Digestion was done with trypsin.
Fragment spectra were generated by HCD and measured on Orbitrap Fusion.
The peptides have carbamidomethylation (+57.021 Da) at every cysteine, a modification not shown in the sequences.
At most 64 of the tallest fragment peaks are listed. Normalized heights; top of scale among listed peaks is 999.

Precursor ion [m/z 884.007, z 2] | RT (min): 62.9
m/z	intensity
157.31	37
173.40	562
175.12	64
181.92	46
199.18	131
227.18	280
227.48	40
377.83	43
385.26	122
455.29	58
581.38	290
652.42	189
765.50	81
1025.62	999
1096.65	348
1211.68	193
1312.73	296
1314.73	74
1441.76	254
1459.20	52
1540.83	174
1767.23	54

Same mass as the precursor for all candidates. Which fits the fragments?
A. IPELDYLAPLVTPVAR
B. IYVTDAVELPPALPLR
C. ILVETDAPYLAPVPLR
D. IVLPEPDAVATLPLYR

Which one? C, ILVETDAPYLAPVPLR.

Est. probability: 99%
Labelled peaks:
mz,ion
1025.62,y9
1096.65,y10
1312.73,y12
581.38,y5
227.18,b2
1441.76,y13
1211.68,y11
652.42,y6
1540.83,y14
199.18,a2
385.26,y3
765.50,y7
175.12,y1
455.29,b4